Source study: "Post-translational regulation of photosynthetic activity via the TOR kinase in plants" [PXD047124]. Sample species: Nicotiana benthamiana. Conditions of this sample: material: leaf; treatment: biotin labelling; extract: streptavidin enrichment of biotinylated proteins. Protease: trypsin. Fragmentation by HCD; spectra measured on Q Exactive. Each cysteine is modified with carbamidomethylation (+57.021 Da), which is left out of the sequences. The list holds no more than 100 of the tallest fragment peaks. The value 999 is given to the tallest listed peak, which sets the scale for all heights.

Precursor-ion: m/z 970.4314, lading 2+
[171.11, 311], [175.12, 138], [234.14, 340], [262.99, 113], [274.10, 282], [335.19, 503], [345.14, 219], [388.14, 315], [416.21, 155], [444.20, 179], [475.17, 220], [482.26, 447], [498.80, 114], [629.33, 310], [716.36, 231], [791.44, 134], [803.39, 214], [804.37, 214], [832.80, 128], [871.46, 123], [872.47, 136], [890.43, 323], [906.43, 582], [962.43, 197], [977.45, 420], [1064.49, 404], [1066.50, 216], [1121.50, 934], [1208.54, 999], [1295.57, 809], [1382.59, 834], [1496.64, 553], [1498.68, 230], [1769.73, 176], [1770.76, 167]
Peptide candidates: {"AVSGENSSSGSSSSSFFTSK": 0.99}
Mods: none
Molecular formula: C79H122N22O35
Mass error: +2.0 ppm
Share of listed intensity explained: 75%
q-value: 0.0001
Fragment matches:
* 234.14 = y2
* 335.19 = y3
* 482.26 = y4
* 629.33 = y5
* 716.36 = y6
* 803.39 = y7
* 890.43 = y8
* 977.45 = y9
* 1064.49 = y10
* 1121.50 = y11
* 1208.54 = y12
* 1295.57 = y13
* 1382.59 = y14
* 1496.64 = y15
* 1769.73 = y18
* 171.11 = b2
* 444.20 = b5
* 416.21 = a5
* 274.10 = SGE internal
* 388.14 = SGEN internal